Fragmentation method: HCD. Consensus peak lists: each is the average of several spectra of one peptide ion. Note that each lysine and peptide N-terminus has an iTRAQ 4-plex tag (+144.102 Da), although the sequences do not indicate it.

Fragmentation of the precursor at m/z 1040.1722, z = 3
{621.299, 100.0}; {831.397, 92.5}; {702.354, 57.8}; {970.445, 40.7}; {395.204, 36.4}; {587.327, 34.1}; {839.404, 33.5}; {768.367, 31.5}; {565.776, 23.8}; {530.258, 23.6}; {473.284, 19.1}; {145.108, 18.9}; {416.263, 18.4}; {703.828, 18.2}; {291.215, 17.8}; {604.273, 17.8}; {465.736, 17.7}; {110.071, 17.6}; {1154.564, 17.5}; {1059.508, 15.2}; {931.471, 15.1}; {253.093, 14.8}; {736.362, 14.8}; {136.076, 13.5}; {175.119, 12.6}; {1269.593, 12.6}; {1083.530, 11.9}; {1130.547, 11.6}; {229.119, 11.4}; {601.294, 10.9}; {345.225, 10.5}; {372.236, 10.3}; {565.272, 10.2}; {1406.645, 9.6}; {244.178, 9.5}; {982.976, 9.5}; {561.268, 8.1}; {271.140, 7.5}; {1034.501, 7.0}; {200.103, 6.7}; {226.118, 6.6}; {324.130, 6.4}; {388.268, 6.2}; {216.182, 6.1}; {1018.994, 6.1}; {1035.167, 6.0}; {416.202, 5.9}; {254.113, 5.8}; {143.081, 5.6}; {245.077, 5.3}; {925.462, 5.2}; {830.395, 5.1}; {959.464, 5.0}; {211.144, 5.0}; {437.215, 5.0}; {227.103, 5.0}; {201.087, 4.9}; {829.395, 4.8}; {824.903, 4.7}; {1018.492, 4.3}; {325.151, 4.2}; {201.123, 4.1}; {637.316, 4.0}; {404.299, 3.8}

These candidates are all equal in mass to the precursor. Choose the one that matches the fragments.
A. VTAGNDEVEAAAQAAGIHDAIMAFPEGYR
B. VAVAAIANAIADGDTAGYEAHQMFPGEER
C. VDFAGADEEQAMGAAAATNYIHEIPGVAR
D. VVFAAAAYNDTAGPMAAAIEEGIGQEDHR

Final answer: A, VTAGNDEVEAAAQAAGIHDAIMAFPEGYR.

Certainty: 0.99
Ions assigned: 110.071 = imm. H, 136.076 = imm. Y, 143.081 = AA internal, 145.108 = tag ion, 175.119 = y1, 200.103 = AQ internal, 201.087 = EA internal, 201.123 = EV-CO internal, 216.182 = a1, 227.103 = PE internal, 229.119 = EV internal, 244.178 = b1, 245.077 = DE internal, 253.093 = HD internal, 254.113 = y4-NH3++, 271.140 = AAQ internal, 324.130 = HDA internal, 345.225 = b2, 388.268 = a3, 395.204 = y3, 416.263 = b3, 437.215 = IHDA internal, 473.284 = b4, 587.327 = b5, 604.273 = y5-NH3, 621.299 = y5, 702.354 = b6, 703.828 = y12++, 768.367 = y6, 831.397 = b7, 839.404 = y7, 925.462 = b18++, 959.464 = y18++, 970.445 = y8, 982.976 = b19++, 1018.492 = b20++, 1018.994 = b20++ isotope, 1034.501 = p-NH3+++, 1059.508 = b9, 1083.530 = y9, 1130.547 = b10, 1154.564 = y10, 1269.593 = y11, 1406.645 = y12